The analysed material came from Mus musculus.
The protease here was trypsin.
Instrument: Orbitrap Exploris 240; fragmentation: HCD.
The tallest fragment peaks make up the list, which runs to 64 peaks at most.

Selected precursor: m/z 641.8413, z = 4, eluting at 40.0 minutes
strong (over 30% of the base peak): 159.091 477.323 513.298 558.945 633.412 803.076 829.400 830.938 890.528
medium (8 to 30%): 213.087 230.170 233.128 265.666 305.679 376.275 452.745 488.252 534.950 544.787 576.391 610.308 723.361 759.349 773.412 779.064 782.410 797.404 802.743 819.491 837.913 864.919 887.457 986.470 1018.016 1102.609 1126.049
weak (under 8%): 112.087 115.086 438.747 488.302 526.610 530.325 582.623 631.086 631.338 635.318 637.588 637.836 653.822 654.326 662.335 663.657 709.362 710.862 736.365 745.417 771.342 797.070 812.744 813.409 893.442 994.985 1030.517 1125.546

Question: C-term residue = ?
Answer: The residue is lysine (K).

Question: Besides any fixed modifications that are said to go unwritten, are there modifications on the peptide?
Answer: Yes, the peptide bears a TMT 6/10/11-plex tag on the N-terminus and a TMT 6/10/11-plex tag on K19.

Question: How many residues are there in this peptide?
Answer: Number of residues: 19.

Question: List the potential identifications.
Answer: [TMT6plex]-SGRPYNPSMSRPDAWGVTK[TMT6plex]
Chance of being right: 99%

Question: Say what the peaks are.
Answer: 112.087 imm R-NH3, 159.091 imm W, 213.087 int PD, 230.170 intact tag, 265.666 b3 2+, 305.679 b4-NH3 2+, 376.275 y1, 452.745 b6 2+, 477.323 y2, 488.252 b11 3+, 513.298 b3-NH3, 530.325 b3, 544.787 b8 2+, 558.945 b13 3+, 576.391 y3, 582.623 b14 3+, 610.308 b9 2+, 633.412 y4, 637.588 precursor-NH3 4+, 637.836 precursor-NH3 4+ isotope, 653.822 b10 2+, 654.326 b10 2+ isotope, 663.657 b16 3+, 723.361 b11-NH3 2+, 773.412 b5-NH3, 782.410 y12 2+, 819.491 y5, 829.400 b13-NH3 2+, 830.938 y13 2+, 837.913 b13 2+, 864.919 b14-NH3 2+, 887.457 b6-NH3, 890.528 y6, 986.470 b16-NH3 2+, 994.985 b16 2+, 1018.016 y16 2+, 1102.609 y8